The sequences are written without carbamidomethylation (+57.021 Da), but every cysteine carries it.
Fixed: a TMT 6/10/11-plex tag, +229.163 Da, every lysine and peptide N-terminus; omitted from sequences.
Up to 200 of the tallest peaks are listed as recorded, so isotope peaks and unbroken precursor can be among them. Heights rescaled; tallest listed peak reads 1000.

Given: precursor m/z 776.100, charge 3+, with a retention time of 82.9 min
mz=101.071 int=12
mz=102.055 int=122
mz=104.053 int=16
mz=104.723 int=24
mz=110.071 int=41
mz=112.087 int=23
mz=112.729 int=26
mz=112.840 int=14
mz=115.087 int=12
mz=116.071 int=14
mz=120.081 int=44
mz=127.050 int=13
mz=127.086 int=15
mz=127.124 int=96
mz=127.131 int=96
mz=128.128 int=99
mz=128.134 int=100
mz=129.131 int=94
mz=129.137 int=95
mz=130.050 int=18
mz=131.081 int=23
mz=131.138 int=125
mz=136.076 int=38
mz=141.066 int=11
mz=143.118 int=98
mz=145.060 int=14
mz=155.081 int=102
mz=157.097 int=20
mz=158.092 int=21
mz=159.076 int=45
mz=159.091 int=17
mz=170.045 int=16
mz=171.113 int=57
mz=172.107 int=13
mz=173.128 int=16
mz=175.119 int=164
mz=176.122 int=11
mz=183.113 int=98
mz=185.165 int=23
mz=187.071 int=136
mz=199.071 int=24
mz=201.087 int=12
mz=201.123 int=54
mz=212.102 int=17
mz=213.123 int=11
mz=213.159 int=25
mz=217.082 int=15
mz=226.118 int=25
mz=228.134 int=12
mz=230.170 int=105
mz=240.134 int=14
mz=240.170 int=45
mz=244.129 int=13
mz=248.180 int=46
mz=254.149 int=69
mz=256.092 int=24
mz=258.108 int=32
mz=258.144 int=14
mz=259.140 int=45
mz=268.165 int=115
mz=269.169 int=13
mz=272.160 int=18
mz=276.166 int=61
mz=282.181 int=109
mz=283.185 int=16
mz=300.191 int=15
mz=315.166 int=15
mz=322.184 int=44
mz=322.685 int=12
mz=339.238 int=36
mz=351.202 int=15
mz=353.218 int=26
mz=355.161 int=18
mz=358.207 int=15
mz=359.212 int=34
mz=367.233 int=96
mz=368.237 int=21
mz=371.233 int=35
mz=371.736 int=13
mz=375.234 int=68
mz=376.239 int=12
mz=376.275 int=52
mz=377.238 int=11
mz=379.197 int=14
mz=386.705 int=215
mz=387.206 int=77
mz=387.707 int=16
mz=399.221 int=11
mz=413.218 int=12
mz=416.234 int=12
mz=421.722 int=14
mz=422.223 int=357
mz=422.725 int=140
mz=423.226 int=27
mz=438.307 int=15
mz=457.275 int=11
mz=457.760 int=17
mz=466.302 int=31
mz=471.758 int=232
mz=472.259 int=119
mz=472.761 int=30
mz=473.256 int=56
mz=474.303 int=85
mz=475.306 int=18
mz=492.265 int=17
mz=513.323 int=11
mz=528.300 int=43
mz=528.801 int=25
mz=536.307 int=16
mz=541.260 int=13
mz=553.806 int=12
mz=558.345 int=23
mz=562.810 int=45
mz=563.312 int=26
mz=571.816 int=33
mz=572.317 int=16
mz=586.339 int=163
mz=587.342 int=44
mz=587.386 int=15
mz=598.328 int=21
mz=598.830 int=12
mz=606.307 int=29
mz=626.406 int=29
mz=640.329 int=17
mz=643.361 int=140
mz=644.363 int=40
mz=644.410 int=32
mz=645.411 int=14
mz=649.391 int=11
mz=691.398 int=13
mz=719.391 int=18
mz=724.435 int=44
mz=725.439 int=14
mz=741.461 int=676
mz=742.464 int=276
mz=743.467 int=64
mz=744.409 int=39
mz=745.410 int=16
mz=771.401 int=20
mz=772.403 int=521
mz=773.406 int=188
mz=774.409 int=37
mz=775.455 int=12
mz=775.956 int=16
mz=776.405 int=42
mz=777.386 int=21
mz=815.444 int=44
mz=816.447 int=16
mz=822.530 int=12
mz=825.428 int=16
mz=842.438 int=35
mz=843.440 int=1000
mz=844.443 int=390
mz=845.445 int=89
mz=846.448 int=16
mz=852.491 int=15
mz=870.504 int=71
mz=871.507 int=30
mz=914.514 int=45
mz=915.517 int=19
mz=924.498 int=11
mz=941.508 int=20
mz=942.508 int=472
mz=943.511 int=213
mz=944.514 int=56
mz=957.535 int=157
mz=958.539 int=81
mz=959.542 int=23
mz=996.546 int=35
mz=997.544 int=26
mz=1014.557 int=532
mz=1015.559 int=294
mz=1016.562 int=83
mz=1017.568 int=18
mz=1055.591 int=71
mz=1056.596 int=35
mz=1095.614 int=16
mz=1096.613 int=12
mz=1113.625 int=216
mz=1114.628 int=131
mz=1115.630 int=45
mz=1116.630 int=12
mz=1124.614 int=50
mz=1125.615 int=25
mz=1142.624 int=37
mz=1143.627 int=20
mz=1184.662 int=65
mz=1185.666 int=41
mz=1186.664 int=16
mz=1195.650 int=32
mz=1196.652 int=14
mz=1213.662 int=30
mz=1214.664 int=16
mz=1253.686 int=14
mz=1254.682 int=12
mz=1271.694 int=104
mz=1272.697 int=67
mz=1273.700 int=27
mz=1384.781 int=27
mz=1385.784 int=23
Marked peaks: 175.12 is y1 +R, 276.17 is y2 +T, 375.23 is y3 +V, 474.30 is y4 +V, 587.39 is y5 +I, 644.41 is y6 +G, 741.46 is y7 +P, 371.23 is y7^2, 870.50 is y8 +E, 957.54 is y9 +S, 1014.56 is y10 +G, 1113.63 is y11 +V, 1184.66 is y12 +A, 1271.69 is y13 +S, 1384.78 is y14 +L, 359.21 is b1 +E, 416.23 is b2 +G, 473.26 is b3 +G, 586.34 is b4 +L, 643.36 is b5 +G, 772.40 is b6 +E, 843.44 is b7 +A, 942.51 is b8 +V, 1055.59 is b9 +L, 1142.62 is b10 +S, 1213.66 is b11 +A, 158.09 is y1-NH3, 259.14 is y2-NH3, 358.21 is y3-NH3, 457.28 is y4-NH3, 724.44 is y7-NH3, 852.49 is y8-H2O, 996.55 is y10-H2O, 1095.61 is y11-H2O, 1253.69 is y13-H2O, 825.43 is b7-H2O, 924.50 is b8-H2O, 1124.61 is b10-H2O, 1195.65 is b11-H2O, 558.35 is a4, 744.41 is a6, 815.44 is a7, 914.51 is a8, 1114.63 is a10, 1185.67 is a11, 127.05 is GS-H2O internal, 127.09 is PG-CO internal, 131.08 is SA-CO internal, 141.07 is SA-H2O internal, 143.12 is GL-CO internal, 145.06 is GS internal, 155.08 is PG internal, 157.10 is VG internal, 159.08 is SA internal, 171.11 is GL internal, 173.13 is LS-CO internal, 183.11 is LS-H2O internal, 185.17 is VL-CO internal, 187.07 is GE internal, 199.07 is SE-H2O internal, 201.09 is EA internal, 201.12 is LS internal, 213.16 is VL internal, 217.08 is SE internal, 226.12 is VGS-H2O internal, 228.13 is GGL internal, 240.13 is SAV-H2O internal, 244.13 is VGS internal, 254.15 is LSA-H2O internal, 258.11 is GEA internal, 258.14 is SAV internal, 268.17 is PGI internal, 272.16 is LSA internal, 282.18 is VLS-H2O internal, 300.19 is VLS internal, 315.17 is SAVG internal, 367.23 is PGIV internal, 466.30 is PGIVV internal, 102.06 is immonium E, 112.09 is immonium R-NH3, 230.17 is intact tag, 127.12 is reporter, 127.13 is reporter, 128.13 is reporter, 128.13 is reporter, 129.13 is reporter, 129.14 is reporter, 131.14 is reporter, 176.12 is y1 13C, 269.17 is PGI internal 13C, 283.19 is VLS-H2O internal 13C, 368.24 is PGIV internal 13C, 371.74 is y7^2 13C, 376.24 is y3 13C, 475.31 is y4 13C, 587.34 is b4 13C, 644.36 is b5 13C, 645.41 is y6 13C, 725.44 is y7-NH3 13C, 742.46 is y7 13C, 743.47 is y7 13C2, 745.41 is a6 13C, 773.41 is b6 13C, 774.41 is b6 13C2, 816.45 is a7 13C, 844.44 is b7 13C, 845.45 is b7 13C2, 846.45 is b7 13C3, 871.51 is y8 13C, 915.52 is a8 13C, 943.51 is b8 13C, 944.51 is b8 13C2, 958.54 is y9 13C, 959.54 is y9 13C2, 997.54 is y10-H2O 13C, 1015.56 is y10 13C, 1016.56 is y10 13C2, 1017.57 is y10 13C3, 1056.60 is b9 13C, 1096.61 is y11-H2O 13C, 1115.63 is a10 13C, 1116.63 is a10 13C2, 1125.62 is b10-H2O 13C, 1143.63 is b10 13C, 1186.66 is a11 13C, 1196.65 is b11-H2O 13C, 1214.66 is b11 13C, 1254.68 is y13-H2O 13C, 1272.70 is y13 13C, 1273.70 is y13 13C2, 1385.78 is y14 13C
Peptide candidates:
1. EGGLGEAVLSAVGSEPGIVVTR, 99%
PTMs: only the fixed ones | Formula: C98[13C]4H173N26[15N]O34 | Theoretical neutral mass: 2325.2743 Da | Bonds covered: 21 of 21 | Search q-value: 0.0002 | Source protein: Transketolase (TKTL2, A0A669DGC0) | Measured neutral mass: 2325.278 Da | Residues the ladder does not order: none

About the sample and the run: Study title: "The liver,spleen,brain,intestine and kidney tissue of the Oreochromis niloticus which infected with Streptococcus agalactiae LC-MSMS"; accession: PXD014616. Sample source (organism): Oreochromis niloticus niloticus. Sample conditions: fraction: 10. Proteolysis was carried out with trypsin. The instrument was Q Exactive, and the fragmentation method was HCD.